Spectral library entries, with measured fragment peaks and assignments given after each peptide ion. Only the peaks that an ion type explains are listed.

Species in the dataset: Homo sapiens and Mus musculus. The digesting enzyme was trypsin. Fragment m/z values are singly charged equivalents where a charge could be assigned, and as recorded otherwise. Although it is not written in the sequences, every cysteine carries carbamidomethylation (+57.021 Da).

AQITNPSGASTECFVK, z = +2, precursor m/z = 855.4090
101.0707;4[immonium Q] 120.0807;7[immonium F] 129.1018;20[y1-H2O] 130.0856;2[y1-NH3] 147.1123;2[y1]
172.1073;2[a2] 183.0760;3[b2-NH3] 200.1018;49[b2] 313.1844;16[b3] 329.1802;2[ITN internal]
396.2235;4[b4-H2O] 414.2338;7[b4] 510.2651;3[b5-H2O] 528.2766;3[b5] 553.2774;3[y4]
870.4014;4[y7] 941.4484;3[y8] 998.4390;7[y9] 1085.4801;4[y10] 1182.5385;100[y11]
1296.5677;19[y12] 1397.6230;24[y13] 1510.7080;3[y14]
Confidence: 0.99

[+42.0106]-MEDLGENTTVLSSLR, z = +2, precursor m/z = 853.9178
102.0550;22[immonium E] 104.0525;16[immonium M] 146.0621;7[a1] 174.0571;26[b1] 175.1177;23[y1]
283.1041;8[GEN-H2O internal] 288.2021;9[y2] 301.1124;60[GEN internal] 303.0983;14[b2] 375.2316;7[y3]
418.1260;63[b3] 445.2374;31[y4-NH3] 462.2635;35[y4] 531.2031;8[b4] 575.3470;35[y5]
588.2318;8[b5] 674.4135;9[y6] 775.4550;9[y7] 876.5000;19[y8] 990.5607;35[y9]
1119.5847;26[y10] 1159.5828;9[y11-NH3] 1176.6135;100[y11]
Confidence: 0.99

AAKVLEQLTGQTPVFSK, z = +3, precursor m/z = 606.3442
101.0708;27[immonium Q] 102.0549;19[immonium E] 115.0861;14[a2] 120.0801;19[immonium F] 129.1016;75[y1-H2O]
130.0855;9[y1-NH3] 143.0806;13[b2] 147.1120;23[y1] 159.0753;10[TG internal] 169.1328;8[PV-CO internal]
185.1638;16[VL-CO internal] 186.0858;9[GQ internal] 187.1427;12[LT-CO internal] 197.1268;12[PV internal] 200.1378;4[AK internal]
213.1585;13[VL internal] 215.1374;12[LT internal] 234.1440;20[y2] 242.1484;3[QL internal] 287.1330;12[TGQ internal]
370.2431;14[b4] 370.7165;20[b7++] 381.2099;30[y3] 394.7151;4[y7-H2O++] 473.7490;4[y9-H2O++]
474.2505;5[y9-H2O++ iso1] 480.2767;4[y4] 483.3247;21[b5] 577.3304;100[y5] 612.3697;35[b6]
678.3786;51[y6] 723.3906;10[b7-NH3] 740.4244;74[b7] 789.3978;9[y7-NH3] 806.4279;10[y7]
836.4850;3[b8-NH3] 845.4435;21[y8-H2O] 853.5032;22[b8] 863.4553;92[y8] 946.4826;12[y9-H2O]
954.5550;22[b9] 964.5011;93[y9] 1077.5906;4[y10] 1334.6738;38[y12]
Confidence: 0.99

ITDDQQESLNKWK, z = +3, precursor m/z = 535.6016
101.0707;12[immonium Q] 102.0548;10[immonium E] 129.1016;100[y1-H2O] 130.0854;6[y1-NH3] 147.1120;19[y1]
187.1432;16[a2] 197.1278;2[b2-H2O] 215.1377;10[b2] 333.1880;6[y2] 444.2311;7[y7-NH3++]
572.2899;6[y9-NH3++] 638.3148;10[y10++] 687.3123;4[y11-NH3++] 775.4374;8[y6] 904.4763;5[y7]
1160.5978;9[y9] 1390.6447;32[y11] 1473.6859;9[y12-H2O] 1491.6997;64[y12]
Confidence: 0.99